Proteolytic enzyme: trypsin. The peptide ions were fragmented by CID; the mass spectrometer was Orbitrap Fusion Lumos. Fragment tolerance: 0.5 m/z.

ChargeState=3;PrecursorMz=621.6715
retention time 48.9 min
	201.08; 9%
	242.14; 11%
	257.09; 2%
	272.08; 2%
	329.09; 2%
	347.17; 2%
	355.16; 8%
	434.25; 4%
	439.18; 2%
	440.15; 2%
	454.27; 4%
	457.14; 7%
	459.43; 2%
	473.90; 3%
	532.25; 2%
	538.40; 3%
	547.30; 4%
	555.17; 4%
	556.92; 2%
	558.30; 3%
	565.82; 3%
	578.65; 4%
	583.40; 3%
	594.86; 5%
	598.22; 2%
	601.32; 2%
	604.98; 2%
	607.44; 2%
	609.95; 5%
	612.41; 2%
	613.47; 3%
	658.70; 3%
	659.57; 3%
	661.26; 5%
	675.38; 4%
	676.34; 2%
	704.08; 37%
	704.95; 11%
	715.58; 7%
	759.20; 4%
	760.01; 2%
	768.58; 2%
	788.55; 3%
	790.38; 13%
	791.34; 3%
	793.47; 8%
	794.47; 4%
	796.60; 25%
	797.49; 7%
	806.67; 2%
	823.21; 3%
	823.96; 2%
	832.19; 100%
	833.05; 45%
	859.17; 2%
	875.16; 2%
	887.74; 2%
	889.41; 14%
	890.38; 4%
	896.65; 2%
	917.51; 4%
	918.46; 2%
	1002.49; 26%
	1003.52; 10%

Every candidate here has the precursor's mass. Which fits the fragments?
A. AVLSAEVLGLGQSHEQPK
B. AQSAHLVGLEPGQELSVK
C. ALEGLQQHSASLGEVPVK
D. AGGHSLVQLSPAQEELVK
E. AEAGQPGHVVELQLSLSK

Answer: E
b and y ion matches: 3 for A, 7 for B, 4 for C, 4 for D and 23 for E.

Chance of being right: 99%
Fragment matches: {"b2": 201.08, "b3": 272.08, "b4": 329.09, "y4": 434.25, "b5": 457.14, "b10 2+": 473.90, "b11 2+": 538.40, "y5": 547.30, "y10 2+": 558.30, "b12 2+": 594.86, "y6": 675.38, "y6 isotope": 676.34, "y13 2+": 704.08, "b14 2+": 715.58, "y7": 788.55, "y15 2+": 796.60, "y16 2+": 832.19, "b17 2+": 859.17, "y8": 917.51, "y8 isotope": 918.46}